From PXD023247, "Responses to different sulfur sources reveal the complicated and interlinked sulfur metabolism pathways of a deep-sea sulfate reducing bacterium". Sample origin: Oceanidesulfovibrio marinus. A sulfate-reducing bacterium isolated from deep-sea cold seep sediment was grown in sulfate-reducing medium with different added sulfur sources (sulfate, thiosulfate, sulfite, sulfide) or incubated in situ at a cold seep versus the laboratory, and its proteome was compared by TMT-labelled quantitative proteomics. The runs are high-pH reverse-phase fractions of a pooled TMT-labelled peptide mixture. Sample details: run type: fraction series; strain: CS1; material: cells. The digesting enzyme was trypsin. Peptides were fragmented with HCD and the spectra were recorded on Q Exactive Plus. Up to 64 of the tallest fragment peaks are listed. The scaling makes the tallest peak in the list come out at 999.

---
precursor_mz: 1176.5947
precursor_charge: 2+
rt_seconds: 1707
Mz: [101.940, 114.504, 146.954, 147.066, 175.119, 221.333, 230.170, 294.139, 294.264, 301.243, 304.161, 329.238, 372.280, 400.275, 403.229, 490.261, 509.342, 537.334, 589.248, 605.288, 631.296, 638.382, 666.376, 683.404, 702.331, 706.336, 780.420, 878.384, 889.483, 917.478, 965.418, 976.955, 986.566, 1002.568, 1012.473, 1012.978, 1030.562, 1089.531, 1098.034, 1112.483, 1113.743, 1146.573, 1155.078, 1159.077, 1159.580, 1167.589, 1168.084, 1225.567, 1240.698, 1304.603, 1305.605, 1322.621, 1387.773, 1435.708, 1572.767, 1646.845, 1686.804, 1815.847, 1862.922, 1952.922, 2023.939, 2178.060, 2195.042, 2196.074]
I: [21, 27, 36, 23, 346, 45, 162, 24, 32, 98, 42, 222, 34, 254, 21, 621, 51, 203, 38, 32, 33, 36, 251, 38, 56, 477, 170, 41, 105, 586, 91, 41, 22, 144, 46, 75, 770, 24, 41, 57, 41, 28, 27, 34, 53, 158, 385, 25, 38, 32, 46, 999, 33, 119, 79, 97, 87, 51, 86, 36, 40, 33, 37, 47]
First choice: [TMT6plex]-VAHENHIPLFSGDTDSVER
Posterior probability: 99%
PTMs: a TMT 6/10/11-plex tag on the N-terminus | Calculated mass: 2351.1709 Da | Error: +1.7 ppm | Matched intensity: 91% | Bond coverage: 17 of 18 | Neutral mass: 2351.175 Da
Ions assigned: y1 = 175.119 | y2 = 304.161 | y3 = 403.229 | y4 = 490.261 | y5 = 605.288 | y6 = 706.336 | y8 = 878.384 | y9 = 965.418 | y10 = 1112.483 | y11 = 1225.567 | y12 = 1322.621 | y13 = 1435.708 | y14 = 1572.767 | y15 = 1686.804 | y16 = 1815.847 | y17 = 1952.922 | y17 2+ = 976.955 | y18 = 2023.939 | y18 2+ = 1012.473 | b1 = 329.238 | b2 = 400.275 | b3 = 537.334 | b4 = 666.376 | b5 = 780.420 | b6 = 917.478 | b7 = 1030.562 | b9 = 1240.698 | b10 = 1387.773 | b13 = 1646.845 | b15 = 1862.922 | b18 = 2178.060 | b18 2+ = 1089.531 | y12-H2O = 1304.603 | y12-NH3 = 1305.605 | a1 = 301.243 | a2 = 372.280 | a3 = 509.342 | a4 = 638.382 | a6 = 889.483 | a7 = 1002.568 | precursor-H2O 2+ = 1167.589 | precursor-NH3 2+ = 1168.084 | whole tag = 230.170 | y18 2+ isotope = 1012.978